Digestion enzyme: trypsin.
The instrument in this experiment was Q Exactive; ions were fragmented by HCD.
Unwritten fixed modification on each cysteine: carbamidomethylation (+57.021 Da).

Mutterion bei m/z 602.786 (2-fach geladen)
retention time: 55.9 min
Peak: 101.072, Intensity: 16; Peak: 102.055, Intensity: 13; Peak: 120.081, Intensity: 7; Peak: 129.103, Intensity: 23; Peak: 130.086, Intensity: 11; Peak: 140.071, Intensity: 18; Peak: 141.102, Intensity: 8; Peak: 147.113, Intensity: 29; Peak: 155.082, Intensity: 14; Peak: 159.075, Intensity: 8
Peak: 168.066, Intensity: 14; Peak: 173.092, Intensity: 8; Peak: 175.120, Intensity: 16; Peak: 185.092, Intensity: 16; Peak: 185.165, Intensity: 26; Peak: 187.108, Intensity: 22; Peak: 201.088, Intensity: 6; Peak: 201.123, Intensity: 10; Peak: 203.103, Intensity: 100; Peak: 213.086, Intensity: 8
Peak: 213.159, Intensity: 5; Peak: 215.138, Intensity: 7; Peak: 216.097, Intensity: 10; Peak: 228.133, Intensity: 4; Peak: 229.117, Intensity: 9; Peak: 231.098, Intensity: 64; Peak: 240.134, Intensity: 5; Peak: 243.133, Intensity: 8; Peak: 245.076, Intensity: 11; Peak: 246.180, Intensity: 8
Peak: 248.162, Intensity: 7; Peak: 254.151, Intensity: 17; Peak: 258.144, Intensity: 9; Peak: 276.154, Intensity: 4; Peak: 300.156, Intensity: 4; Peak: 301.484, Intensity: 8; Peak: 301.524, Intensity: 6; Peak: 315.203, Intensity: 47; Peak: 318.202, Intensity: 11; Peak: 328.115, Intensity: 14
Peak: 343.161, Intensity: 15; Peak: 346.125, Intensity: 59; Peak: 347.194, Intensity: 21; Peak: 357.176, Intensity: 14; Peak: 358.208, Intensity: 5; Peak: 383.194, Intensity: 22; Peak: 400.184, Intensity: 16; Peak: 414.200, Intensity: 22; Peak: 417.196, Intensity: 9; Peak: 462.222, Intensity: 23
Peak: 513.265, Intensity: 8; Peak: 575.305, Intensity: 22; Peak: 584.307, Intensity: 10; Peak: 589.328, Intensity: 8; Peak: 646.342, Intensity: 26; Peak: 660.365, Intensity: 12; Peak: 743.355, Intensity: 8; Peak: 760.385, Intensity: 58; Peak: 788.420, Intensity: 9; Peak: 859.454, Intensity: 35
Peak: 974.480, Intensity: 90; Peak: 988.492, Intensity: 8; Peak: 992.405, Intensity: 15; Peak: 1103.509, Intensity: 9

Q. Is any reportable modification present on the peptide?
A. Nope.

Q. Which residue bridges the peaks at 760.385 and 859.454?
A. The interval measures 99.069 and matches valine (V), residue mass 99.068.

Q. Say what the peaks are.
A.
| m/z | ion |
|---|---|
| 147.113 | y1+ +K |
| 276.154 | y2+ +E |
| 347.194 | y3+ +A |
| 462.222 | y4+ +D |
| 575.305 | y5+ +L |
| 646.342 | y6+ +A |
| 760.385 | y7+ +N |
| 859.454 | y8+ +V |
| 974.480 | y9+ +D |
| 231.098 | b2+ +TE |
| 346.125 | b3+ +D |
| 743.355 | b7+ |
| 129.103 | y1-H2O+ |
| 130.086 | y1-NH3+ |
| 258.144 | y2-H2O+ |
| 213.086 | b2-H2O+ |
| 328.115 | b3-H2O+ |
| 203.103 | a2+ |
| 173.092 | int(AE-CO) |
| 201.088 | int(AE) |
| 201.123 | int(LD-CO) |
| 229.117 | int(LD) |
| 245.076 | int(ED) |
| 300.156 | int(ALD) |
| 400.184 | int(DVNA) |
| 414.200 | int(NALD) |
| 102.055 | E immonium |

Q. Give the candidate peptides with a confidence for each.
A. TEDVNALDAEK
Est. probability: 99%
Other candidates: nothing close